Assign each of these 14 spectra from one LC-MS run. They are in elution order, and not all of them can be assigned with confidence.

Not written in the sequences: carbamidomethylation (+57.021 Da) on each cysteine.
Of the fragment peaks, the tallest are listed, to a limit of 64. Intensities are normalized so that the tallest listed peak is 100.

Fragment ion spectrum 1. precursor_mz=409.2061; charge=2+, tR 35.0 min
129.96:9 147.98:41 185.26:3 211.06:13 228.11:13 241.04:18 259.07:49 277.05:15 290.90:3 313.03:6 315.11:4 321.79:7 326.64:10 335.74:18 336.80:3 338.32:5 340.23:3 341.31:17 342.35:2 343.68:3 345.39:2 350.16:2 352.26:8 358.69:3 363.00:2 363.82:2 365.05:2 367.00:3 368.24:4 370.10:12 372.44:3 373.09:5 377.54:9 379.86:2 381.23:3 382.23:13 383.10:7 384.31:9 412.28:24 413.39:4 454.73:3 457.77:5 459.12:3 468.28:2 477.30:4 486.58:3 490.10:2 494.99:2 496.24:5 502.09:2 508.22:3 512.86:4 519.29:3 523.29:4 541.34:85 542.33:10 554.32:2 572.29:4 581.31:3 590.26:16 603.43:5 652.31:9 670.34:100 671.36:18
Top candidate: ARIAEEE
Chance of being right: 80%
Matched peaks: y_1 147.98, b_2-NH3 211.06, b_2 228.11, y_2-H2O 259.07, y_2 277.05, b_6++ 335.74, b_3 341.31, a_4 384.31, b_4 412.28, b_4 isotope 413.39, y_4-H2O 459.12, b_5-H2O 523.29, b_5 541.34, b_5 isotope 542.33, y_5-H2O 572.29, y_5 590.26, b_6-H2O 652.31, b_6 670.34, b_6 isotope 671.36

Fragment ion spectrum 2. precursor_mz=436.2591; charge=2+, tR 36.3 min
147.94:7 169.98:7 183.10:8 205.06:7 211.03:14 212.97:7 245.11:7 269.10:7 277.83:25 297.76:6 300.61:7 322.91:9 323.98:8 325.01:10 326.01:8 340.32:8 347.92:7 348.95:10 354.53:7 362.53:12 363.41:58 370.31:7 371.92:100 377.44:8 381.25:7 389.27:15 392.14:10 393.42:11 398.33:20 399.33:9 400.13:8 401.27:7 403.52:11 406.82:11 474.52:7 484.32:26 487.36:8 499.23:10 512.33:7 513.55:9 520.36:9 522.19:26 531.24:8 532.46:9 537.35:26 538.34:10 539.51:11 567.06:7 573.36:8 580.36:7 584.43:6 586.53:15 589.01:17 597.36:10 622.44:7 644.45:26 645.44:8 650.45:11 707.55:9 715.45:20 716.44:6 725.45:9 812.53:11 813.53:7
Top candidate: RAAVRLGE
Chance of being right: 99%
Matched peaks: y_1 147.94, y_2 205.06, b_2-NH3 211.03, y_6++ 322.91, a_4 370.31, b_4-NH3 381.25, b_4 398.33, b_5-NH3 537.35, b_5-NH3 isotope 538.34, y_5 573.36, y_6 644.45, y_6 isotope 645.44, b_6-NH3 650.45, b_7-NH3 707.55, y_7 715.45, y_7 isotope 716.44

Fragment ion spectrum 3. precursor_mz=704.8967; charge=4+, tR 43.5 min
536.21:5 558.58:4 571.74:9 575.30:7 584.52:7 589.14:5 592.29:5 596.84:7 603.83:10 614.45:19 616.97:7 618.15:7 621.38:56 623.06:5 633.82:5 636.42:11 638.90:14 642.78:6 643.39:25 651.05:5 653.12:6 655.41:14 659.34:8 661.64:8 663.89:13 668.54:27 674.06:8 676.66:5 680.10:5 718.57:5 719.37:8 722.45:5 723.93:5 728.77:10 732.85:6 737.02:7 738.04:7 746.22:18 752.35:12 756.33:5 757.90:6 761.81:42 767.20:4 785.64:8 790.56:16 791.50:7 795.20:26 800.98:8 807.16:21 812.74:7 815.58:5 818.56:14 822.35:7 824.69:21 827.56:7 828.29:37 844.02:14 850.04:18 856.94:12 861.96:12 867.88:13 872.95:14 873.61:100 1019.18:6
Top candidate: AKAQGKTVQLRRQPAPPAKAHFVSTE
Chance of being right: 90%
Matched peaks: y_6 719.37, y_7 790.56, y_7 isotope 791.50, y_15++ 818.56, b_23+++ 828.29, b_24+++ or b_16-H2O++ 856.94, y_24+++ 873.61

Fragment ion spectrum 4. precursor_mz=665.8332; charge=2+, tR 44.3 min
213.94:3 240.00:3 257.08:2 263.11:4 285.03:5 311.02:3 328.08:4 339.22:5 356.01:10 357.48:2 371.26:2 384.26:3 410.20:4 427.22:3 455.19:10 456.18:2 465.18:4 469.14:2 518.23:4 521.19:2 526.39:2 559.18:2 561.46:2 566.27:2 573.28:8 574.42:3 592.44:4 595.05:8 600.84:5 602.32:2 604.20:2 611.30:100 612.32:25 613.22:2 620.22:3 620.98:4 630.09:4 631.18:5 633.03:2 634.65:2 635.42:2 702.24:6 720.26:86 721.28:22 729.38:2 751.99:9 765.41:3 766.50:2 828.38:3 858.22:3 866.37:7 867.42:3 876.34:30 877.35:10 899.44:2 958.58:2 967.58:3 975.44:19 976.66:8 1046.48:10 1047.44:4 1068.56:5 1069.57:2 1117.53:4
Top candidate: no peptide assigned

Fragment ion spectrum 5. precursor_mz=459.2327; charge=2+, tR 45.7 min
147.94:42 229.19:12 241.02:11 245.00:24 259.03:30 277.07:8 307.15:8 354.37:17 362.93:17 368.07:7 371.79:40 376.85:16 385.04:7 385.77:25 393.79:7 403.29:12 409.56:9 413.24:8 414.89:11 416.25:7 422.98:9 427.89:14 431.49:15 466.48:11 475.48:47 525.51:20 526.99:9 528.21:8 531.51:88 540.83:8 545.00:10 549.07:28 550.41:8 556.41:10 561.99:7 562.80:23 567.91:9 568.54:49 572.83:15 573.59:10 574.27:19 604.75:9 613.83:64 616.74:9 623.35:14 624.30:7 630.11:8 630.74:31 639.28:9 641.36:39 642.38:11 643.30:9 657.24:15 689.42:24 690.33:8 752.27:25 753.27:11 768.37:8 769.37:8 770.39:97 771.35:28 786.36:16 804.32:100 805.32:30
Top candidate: none found

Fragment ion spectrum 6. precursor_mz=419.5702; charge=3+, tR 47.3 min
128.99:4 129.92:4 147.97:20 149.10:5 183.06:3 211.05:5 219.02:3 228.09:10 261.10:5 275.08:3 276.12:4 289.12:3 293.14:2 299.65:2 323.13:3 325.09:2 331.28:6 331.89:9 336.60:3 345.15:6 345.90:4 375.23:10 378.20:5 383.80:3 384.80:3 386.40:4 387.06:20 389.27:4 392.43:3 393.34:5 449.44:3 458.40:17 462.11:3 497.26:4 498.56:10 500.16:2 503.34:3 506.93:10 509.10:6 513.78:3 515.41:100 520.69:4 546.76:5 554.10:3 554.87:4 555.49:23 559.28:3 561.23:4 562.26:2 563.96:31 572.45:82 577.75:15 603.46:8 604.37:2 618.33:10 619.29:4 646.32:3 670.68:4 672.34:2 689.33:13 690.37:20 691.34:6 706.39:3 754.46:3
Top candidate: LNNLREQIKE
Chance of being right: 98%
Matched peaks: y_1 147.97, b_2 228.09, y_2 276.12, y_3 389.27, y_7++ 458.40, y_8++ 515.41, b_9++ 555.49, y_9++ 572.45, y_5 646.32

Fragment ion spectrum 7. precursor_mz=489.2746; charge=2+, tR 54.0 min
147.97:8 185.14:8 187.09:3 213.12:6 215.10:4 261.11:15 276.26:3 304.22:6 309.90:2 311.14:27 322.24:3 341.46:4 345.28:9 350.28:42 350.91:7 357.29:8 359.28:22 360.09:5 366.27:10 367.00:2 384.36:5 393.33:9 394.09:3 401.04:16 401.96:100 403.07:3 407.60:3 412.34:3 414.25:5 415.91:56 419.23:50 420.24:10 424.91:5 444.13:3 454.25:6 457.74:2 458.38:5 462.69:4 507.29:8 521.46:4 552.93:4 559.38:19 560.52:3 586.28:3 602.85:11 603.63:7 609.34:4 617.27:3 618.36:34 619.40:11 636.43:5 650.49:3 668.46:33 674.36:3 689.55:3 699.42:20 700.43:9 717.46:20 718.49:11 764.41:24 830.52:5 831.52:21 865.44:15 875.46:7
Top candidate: NFISRVLE
Chance of being right: 70%
Matched peaks: y_1 147.97, y_2 261.11, b_3-H2O 357.29, b_7++ 415.91, b_4-H2O 444.13, y_5-NH3 586.28, b_5 618.36, b_5 isotope 619.40, b_6-H2O or y_6-NH3 699.42, b_6 717.46, b_6 isotope 718.49, b_7 830.52

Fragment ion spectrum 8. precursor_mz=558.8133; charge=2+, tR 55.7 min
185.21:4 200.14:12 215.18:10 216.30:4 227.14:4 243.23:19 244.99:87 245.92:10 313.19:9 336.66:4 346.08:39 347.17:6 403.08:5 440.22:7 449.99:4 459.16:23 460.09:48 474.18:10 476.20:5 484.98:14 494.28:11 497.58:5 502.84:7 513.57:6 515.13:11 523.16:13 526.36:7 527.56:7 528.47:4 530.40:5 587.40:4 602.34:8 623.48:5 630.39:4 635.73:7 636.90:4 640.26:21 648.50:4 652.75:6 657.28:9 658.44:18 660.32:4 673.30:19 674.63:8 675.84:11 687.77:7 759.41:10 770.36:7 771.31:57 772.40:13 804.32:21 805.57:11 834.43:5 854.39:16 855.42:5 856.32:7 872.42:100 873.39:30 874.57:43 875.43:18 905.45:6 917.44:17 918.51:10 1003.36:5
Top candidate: unassigned

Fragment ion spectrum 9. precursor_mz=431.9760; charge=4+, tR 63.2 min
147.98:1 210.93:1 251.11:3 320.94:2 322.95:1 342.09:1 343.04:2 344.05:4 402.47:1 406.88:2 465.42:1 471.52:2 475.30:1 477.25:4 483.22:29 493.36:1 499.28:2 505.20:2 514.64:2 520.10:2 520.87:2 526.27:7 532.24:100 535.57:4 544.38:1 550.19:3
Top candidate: LPLFFETTLLMPSSE
Chance of being right: 45%
Next best: VLNVGPNMLSVGEAPVE - 5%
Different peptides fit this precursor.
Matched peaks for the first candidate: b_9++ 532.24, y_5 550.19

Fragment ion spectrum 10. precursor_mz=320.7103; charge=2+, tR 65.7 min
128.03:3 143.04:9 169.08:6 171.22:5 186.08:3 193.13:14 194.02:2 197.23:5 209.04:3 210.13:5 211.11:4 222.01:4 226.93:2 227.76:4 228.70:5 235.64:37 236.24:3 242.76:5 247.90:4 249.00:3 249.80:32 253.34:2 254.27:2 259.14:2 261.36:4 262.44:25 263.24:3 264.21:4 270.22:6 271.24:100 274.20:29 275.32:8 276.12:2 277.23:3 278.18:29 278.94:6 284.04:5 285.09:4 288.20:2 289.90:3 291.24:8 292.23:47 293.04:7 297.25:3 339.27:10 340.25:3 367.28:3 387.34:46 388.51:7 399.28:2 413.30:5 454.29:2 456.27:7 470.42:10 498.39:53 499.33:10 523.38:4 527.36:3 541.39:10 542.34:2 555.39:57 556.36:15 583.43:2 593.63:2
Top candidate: not identified

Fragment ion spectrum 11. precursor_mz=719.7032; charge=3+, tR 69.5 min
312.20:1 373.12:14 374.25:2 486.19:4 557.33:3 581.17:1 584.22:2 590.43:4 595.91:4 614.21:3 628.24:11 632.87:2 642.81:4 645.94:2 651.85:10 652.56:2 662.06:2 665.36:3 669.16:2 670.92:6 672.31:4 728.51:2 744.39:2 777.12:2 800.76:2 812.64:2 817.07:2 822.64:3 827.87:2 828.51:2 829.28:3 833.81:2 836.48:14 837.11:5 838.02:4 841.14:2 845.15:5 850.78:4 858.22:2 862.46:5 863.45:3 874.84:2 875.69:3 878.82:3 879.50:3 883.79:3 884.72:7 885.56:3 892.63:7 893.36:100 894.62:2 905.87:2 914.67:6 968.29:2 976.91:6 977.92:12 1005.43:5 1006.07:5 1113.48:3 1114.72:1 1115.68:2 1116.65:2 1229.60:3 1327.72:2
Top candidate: no reliable match

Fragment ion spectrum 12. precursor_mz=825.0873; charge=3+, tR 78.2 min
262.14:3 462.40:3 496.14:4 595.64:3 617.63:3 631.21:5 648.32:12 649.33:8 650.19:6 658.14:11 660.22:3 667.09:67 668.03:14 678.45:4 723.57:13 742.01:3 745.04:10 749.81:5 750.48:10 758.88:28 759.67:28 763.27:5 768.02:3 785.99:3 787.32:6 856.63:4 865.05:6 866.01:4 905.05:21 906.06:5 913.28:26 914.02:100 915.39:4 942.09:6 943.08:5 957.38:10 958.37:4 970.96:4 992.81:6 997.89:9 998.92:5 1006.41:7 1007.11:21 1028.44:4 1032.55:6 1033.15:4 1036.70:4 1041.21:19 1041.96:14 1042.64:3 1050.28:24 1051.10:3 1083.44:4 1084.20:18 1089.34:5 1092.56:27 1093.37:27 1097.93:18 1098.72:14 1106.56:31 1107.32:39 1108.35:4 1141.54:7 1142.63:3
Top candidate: no confident match

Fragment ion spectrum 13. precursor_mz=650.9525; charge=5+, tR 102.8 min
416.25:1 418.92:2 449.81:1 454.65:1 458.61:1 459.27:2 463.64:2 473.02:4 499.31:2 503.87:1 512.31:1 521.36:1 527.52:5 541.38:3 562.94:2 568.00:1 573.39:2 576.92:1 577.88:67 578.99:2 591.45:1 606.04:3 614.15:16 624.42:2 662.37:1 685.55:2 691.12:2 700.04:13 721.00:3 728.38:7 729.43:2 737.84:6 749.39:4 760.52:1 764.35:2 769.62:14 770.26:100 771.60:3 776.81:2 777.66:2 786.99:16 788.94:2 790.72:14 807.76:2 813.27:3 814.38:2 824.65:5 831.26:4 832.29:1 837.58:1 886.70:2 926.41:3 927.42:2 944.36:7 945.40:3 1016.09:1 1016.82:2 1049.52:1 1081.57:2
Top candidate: VLHFCSSLPILLVACKADLRNDPKIIEE
Chance of being right: 90%
Matched peaks: b_10++ 577.88, y_10++ or y_5-NH3 614.15, y_18+++ 700.04, y_6 728.38, y_6 isotope 729.43, y_20+++ 770.26, b_7-H2O 813.27, b_7-H2O isotope 814.38, b_7 831.26, b_7 isotope 832.29, b_8-H2O 926.41, b_8-H2O isotope 927.42, b_8 944.36, b_8 isotope 945.40

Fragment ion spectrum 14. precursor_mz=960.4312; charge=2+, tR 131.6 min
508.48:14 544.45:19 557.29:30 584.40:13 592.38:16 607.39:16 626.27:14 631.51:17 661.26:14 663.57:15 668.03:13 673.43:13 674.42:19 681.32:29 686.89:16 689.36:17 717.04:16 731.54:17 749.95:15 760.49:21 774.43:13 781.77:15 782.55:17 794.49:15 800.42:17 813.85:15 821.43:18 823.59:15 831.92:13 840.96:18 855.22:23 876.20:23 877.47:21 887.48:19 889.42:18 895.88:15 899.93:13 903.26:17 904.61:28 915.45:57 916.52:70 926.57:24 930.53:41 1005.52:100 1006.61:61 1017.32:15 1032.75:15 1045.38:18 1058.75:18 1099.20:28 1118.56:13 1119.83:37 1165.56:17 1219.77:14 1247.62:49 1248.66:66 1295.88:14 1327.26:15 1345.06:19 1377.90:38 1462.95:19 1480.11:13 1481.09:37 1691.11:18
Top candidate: unassigned

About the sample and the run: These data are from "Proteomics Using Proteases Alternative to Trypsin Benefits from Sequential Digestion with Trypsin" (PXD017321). The sample material stems from Schizosaccharomyces pombe OY26. Cells lysed in RIPA with protease inhibitors, short in-gel run on 4-12% Bis-Tris gel, reduction/alkylation, in-gel digestion (AspN or GluC, 16 h), C18 StageTip desalting; nanoLC C18 110 min gradient, Orbitrap Elite, top-20 CID in ion trap. The sample: strain: oy26; material: whole cell lysate; extract: in-gel digest with GluC. Protein digestion was performed with Glu-C. The peptide ions were fragmented by CID; the mass spectrometer was LTQ Orbitrap Elite. Fragment m/z values are accurate only to about 0.5.